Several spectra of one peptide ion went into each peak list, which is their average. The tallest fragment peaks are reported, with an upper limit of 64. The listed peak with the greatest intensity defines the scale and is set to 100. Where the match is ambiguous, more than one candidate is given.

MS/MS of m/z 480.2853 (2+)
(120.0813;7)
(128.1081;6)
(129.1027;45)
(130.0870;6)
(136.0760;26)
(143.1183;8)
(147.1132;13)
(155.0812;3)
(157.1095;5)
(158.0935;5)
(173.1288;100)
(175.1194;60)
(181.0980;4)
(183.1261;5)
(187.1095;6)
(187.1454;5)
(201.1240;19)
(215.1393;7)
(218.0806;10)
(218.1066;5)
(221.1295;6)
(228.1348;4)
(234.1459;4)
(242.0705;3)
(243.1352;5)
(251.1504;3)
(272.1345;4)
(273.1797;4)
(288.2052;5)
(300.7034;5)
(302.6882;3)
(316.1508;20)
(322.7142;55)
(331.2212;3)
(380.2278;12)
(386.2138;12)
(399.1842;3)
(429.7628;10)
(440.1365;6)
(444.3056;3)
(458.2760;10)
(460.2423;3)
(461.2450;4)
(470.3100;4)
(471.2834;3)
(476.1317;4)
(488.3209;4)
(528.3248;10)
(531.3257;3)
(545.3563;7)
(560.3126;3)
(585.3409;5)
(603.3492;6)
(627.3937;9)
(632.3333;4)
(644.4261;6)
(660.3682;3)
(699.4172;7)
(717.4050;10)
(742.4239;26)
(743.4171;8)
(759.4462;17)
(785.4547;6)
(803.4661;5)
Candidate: TVDVTIRR, 0.90
Modified residues: none | Calculated mass: 958.5560 Da | Explained intensity: 59% | Bond coverage: 7 of 7
Assigned peaks:
173.1288	a2
175.1194	y1
322.7142	y5²⁺
742.4239	y6-NH3
316.1508	b3
201.1240	b2
759.4462	y6
380.2278	y6²⁺
429.7628	y7²⁺
528.3248	y4-NH3
627.3937	y5-NH3
743.4171	y6-NH3 13C
545.3563	y4
215.1393	internal-TI
644.4261	y5
785.4547	b7
157.1095	y1-H2O
187.1454	internal-TI-CO
158.0935	y1-NH3
273.1797	y4²⁺
470.3100	internal-VTIR
444.3056	y3
331.2212	y2
471.2834	parent-H2O²⁺

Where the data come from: This sample is of Escherichia coli origin. MS2 fragmentation method: HCD.